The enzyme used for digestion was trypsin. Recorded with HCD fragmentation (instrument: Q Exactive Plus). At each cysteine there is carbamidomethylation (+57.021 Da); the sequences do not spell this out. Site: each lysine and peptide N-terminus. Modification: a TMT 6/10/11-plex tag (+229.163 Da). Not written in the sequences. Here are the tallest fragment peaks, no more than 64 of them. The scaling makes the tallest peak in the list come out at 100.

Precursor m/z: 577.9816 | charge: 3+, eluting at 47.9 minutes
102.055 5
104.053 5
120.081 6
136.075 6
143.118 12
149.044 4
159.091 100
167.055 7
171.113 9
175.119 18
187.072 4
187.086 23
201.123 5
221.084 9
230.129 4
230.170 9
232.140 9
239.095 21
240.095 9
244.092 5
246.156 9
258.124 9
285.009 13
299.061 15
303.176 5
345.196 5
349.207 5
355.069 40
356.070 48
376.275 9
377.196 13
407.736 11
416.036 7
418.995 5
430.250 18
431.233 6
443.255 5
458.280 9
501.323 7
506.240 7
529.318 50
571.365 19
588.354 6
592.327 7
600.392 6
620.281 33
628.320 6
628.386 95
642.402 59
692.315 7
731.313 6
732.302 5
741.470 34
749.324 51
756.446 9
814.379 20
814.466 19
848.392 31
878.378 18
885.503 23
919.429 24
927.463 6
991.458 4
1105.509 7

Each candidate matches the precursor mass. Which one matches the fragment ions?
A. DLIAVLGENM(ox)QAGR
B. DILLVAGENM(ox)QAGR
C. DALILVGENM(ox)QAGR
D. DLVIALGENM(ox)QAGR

A, namely DLIAVLGENM(ox)QAGR. Per candidate, the matched b and y ions number 12 for A, 9 for B, 9 for C and 10 for D.

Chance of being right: 95%
What each peak is: 102.06 [immonium E]; 104.05 [immonium M]; 175.12 [y1]; 230.17 [whole tag]; 232.14 [y2]; 303.18 [y3]; 345.20 [b1]; 431.23 [y4]; 458.28 [b2]; 571.37 [b3]; 642.40 [b4]; 692.32 [y6]; 741.47 [b5]; 814.38 [y8-64]; 878.38 [y8]; 927.46 [y9-64]; 991.46 [y9]
Probable second peptide in the scan: AEVVWAVENEMAR (3+, m/z 578.30): 246.16 [y2]; 377.20 [y3]; 430.25 [b2]; 506.24 [y4]; 529.32 [b3]; 620.28 [y5]; 628.39 [b4]; 749.32 [y6]; 814.47 [b5]; 848.39 [y7]; 885.50 [b6]; 919.43 [y8]; 1105.51 [y9]